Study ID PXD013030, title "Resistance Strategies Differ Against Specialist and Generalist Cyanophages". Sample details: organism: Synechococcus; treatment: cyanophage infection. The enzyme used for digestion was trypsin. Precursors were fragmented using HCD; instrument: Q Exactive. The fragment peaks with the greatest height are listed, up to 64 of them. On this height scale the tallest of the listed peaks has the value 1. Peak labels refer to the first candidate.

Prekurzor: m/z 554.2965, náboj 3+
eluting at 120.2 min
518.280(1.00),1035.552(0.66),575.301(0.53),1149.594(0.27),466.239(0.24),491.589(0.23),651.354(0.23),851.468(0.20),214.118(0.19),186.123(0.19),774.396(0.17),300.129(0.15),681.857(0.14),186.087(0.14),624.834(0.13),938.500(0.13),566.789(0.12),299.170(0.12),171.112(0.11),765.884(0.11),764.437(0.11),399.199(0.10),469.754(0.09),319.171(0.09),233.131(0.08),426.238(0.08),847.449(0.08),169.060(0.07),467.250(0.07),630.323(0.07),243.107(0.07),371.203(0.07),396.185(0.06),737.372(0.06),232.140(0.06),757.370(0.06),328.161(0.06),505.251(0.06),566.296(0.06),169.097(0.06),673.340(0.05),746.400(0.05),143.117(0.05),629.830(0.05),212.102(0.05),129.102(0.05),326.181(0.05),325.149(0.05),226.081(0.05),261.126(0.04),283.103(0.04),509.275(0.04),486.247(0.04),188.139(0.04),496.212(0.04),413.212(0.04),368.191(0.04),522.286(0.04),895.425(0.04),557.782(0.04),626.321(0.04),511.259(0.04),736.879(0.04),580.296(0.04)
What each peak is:
232.140,y2 +GR
319.171,y3 +S
466.239,y4 +F
651.354,y5 +K[+57.0215]
326.181,y5^2+
764.437,y6 +I
851.468,y7 +S
426.238,y7^2+
938.500,y8 +S
469.754,y8^2+
1035.552,y9 +P
518.280,y9^2+
1149.594,y10 +N
575.301,y10^2+
624.834,y11^2+ +V
681.857,y12^2+ +N
774.396,y14^2+ +GQ
171.112,b2 +IG
299.170,b3 +Q
413.212,b4 +N
626.321,b6 +VN
509.275,y9-H2O^2+
566.296,y10-H2O^2+
566.789,y10-NH3^2+
673.340,y12-NH3^2+
736.879,y13-H2O^2+
737.372,y13-NH3^2+
765.884,y14-NH3^2+
396.185,b4-NH3
143.117,a2
186.087,GQ internal
186.123,NV-CO internal
212.102,NP internal
214.118,NV internal
243.107,QN internal
300.129,GQN internal
328.161,NVN internal
399.199,GQNV internal
Matches:
  IGQNVNPSSIK[+57.0215]FSGR (very likely)
PTMs: carbamidomethylation on K11
Elemental formula: C71H117N23O23
Calculated mass: 1659.8693 Da
Precursor mass error: -1.0 ppm
Bond coverage: 13 of 14
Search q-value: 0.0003
Neutral mass: 1659.868 Da